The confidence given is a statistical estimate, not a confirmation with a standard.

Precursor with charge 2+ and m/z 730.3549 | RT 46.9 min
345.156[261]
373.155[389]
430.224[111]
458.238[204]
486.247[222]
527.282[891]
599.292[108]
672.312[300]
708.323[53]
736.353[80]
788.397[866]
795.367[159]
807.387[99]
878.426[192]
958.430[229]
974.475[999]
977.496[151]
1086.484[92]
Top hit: [-17.0265]-QNFIWGGFPGPEK
Confidence: 90%
Modifications: cyclisation to pyroglutamate on the N-terminus
Explained intensity: 71%
Fragment ions:
345.156  a3
373.155  b3
430.224  y4
527.282  y5
672.312  b5
788.397  y8
974.475  y9
Apparently also in the isolation window: FGQEEETYNIVAAHGYFGR (3+, m/z 730.01): y5 599.292, y6 736.353, y7 807.387, y8 878.426, y9 977.496

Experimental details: Species sampled: Arabidopsis thaliana. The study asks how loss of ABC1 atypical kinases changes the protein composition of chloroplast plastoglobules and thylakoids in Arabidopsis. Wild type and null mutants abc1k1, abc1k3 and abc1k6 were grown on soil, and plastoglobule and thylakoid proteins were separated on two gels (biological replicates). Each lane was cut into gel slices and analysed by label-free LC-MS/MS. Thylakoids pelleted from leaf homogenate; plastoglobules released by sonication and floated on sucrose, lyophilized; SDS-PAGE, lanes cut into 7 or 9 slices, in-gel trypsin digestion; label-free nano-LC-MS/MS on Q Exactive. Recorded for this sample: strain: Col-0; time: 2.5 weeks growth; medium: soil, 16 hour photoperiod. The protease used was trypsin. The instrument used was Q Exactive.